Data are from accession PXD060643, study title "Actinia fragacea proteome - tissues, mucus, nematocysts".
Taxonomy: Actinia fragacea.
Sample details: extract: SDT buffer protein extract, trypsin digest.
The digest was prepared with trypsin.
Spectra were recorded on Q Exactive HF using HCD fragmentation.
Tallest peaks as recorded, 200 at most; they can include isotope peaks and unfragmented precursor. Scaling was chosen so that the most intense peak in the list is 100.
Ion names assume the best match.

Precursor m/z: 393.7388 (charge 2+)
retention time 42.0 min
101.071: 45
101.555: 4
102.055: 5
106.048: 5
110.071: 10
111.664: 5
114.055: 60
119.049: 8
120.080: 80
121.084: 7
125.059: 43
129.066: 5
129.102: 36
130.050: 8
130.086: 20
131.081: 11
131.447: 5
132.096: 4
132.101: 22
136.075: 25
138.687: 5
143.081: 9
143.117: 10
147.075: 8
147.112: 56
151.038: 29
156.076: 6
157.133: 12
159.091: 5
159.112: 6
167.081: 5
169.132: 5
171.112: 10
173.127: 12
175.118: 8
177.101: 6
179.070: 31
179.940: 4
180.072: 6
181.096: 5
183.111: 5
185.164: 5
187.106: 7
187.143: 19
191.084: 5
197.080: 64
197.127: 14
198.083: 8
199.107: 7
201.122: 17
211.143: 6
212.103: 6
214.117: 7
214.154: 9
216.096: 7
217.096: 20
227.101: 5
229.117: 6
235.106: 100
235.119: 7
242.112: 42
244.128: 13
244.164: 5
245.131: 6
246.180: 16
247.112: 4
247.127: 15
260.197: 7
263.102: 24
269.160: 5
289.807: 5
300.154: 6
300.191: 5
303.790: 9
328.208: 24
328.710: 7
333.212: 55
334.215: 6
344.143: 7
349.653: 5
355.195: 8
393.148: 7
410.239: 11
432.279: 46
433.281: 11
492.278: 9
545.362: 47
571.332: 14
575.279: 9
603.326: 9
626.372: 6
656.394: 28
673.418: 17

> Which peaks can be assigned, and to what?
147.112 [y1]; 246.180 [y2]; 333.212 [y3]; 432.279 [y4]; 545.362 [y5]; 673.418 [y6]; 114.055 [b1]; 242.112 [b2]; 355.195 [b3]; 129.102 [y1-H2O]; 130.086 [y1-NH3]; 656.394 [y6-NH3]; 328.208 [y6-H2O^2+]; 214.117 [a2]; 300.191 [int. IVS]; 101.071 [imm Q]; 328.710 [y6-H2O^2+ isotope]; 334.215 [y3 isotope]; 433.281 [y4 isotope]

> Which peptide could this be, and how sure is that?
* [+42.0106]-AQIVSVK	90%
* [+42.0106]-AQLVSVK	10%

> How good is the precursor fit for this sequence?
Calculated m/z 393.7396 implies an error of -2.1 ppm.

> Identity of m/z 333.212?
Peak at m/z 333.212, assigned y3: the last 3 residues (SVK), charge 1+.

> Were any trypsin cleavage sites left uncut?
Missed cleavages: none.

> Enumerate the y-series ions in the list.
y1, y2, y3, y4, y5 and y6.